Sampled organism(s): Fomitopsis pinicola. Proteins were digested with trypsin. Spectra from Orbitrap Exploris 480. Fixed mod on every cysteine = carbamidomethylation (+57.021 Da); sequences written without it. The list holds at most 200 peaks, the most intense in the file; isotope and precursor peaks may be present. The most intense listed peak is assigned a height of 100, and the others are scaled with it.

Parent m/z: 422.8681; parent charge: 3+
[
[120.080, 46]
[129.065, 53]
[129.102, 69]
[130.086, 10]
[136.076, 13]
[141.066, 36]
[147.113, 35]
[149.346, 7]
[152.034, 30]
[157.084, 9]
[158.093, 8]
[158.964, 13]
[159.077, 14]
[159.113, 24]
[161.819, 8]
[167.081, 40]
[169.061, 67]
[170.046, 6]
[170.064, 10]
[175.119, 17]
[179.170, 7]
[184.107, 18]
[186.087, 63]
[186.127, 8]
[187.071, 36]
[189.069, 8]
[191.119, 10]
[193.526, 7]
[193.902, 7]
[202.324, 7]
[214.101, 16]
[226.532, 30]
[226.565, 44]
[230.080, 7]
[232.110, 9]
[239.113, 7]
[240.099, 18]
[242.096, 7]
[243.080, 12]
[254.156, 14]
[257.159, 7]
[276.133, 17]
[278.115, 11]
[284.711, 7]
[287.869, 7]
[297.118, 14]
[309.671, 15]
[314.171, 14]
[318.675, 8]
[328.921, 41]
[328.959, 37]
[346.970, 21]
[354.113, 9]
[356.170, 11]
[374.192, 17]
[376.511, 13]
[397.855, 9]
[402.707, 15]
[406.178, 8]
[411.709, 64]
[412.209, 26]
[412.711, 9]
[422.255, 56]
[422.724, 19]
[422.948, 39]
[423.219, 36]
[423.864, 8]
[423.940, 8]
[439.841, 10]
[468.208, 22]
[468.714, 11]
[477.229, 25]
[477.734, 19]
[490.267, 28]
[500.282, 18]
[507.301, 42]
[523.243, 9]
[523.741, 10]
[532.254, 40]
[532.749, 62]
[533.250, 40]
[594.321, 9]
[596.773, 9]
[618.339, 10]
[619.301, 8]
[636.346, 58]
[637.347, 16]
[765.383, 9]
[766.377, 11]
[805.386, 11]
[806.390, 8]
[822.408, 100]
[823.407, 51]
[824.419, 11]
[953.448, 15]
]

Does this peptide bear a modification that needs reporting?
No, nothing to report.

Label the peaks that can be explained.
120.080: immonium F; 129.102: y1-H2O; 130.086: y1-NH3; 147.113: y1; 158.093: a2; 159.077: int(GE-CO); 169.061: b2-NH3; 170.064: b2-NH3 13C; 186.087: b2; 187.071: int(GE); 189.069: int(MG); 254.156: y4 2+; 297.118: b3-NH3; 309.671: y5-H2O 2+; 318.675: y5 2+; 374.192: y6-H2O 2+; 402.707: y7-H2O 2+; 411.709: y7 2+; 412.209: y7 2+ 13C; 412.711: y7 2+ 13C2; 477.229: y8 2+; 477.734: y8 2+ 13C; 507.301: y4; 532.254: y9-H2O 2+; 532.749: y9-NH3 2+; 533.250: y9-NH3 2+ 13C; 596.773: y10-NH3 2+; 618.339: y5-H2O; 636.346: y5; 637.347: y5 13C; 765.383: y6; 805.386: y7-NH3; 806.390: y7-NH3 13C; 822.408: y7; 823.407: y7 13C; 953.448: y8

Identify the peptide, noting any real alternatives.
GQQMGEEFRGK (99%)

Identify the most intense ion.
What appears at m/z 822.408 is y7, namely the last 7 residues (GEEFRGK), charge 1+.